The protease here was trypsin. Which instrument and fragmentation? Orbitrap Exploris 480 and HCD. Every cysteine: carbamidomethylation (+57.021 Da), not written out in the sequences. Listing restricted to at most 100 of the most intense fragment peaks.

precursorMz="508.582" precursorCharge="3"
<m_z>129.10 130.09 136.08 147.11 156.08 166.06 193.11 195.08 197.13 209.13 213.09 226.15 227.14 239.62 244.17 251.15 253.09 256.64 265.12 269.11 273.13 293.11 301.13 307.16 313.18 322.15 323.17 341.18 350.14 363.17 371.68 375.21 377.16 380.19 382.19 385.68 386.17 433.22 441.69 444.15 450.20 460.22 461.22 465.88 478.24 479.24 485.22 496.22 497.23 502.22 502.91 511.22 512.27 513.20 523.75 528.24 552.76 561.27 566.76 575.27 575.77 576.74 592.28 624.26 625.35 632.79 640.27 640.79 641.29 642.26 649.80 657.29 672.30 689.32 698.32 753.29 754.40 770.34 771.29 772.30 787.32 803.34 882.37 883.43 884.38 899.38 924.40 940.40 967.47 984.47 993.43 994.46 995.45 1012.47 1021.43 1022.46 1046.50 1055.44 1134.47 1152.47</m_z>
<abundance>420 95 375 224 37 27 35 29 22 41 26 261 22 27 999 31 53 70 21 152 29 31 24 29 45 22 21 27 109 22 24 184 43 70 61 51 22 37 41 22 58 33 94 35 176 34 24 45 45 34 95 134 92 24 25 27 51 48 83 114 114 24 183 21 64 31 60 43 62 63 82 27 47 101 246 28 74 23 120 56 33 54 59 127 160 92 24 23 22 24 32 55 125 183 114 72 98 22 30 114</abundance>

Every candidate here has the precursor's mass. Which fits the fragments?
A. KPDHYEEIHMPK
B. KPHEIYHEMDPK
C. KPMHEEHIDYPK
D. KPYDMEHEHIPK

Option A, KPDHYEEIHMPK.

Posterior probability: 99%
Fragment annotation:
- 147.11: y1 +K
- 244.17: y2 +P
- 375.21: y3 +M
- 512.27: y4 +H
- 256.64: y4^2+
- 625.35: y5 +I
- 313.18: y5^2+
- 754.40: y6 +E
- 883.43: y7 +E
- 1046.50: y8 +Y
- 523.75: y8^2+
- 592.28: y9^2+ +H
- 649.80: y10^2+ +D
- 698.32: y11^2+ +P
- 465.88: y11^3+
- 226.15: b2 +KP
- 341.18: b3 +D
- 478.24: b4 +H
- 239.62: b4^2+
- 385.68: b6^2+ +YE
- 899.38: b7 +E
- 450.20: b7^2+
- 1012.47: b8 +I
- 575.27: b9^2+ +H
- 640.79: b10^2+ +M
- 689.32: b11^2+ +P
- 129.10: y1-H2O
- 130.09: y1-NH3
- 227.14: y2-NH3
- 433.22: y7-H2O^2+
- 209.13: b2-NH3
- 323.17: b3-H2O
- 460.22: b4-H2O
- 461.22: b4-NH3
- 377.16: b6-NH3^2+
- 882.37: b7-NH3
- 441.69: b7-NH3^2+
- 994.46: b8-H2O
- 995.45: b8-NH3
- 566.76: b9-NH3^2+
- 984.47: a8
- 502.91: parent-NH3^3+
- 213.09: internal-PD
- 251.15: internal-IH
- 253.09: internal-DH
- 265.12: internal-YE-CO
- 269.11: internal-HM
- 273.13: internal-HY-CO
- 293.11: internal-YE
- 301.13: internal-HY
- 350.14: internal-PDH
- 380.19: internal-EIH
- 382.19: internal-IHM
- 771.29: internal-PDHYEE
- 136.08: Imm-Y
- 575.77: b9^2+ M+1
- 641.29: b10^2+ M+1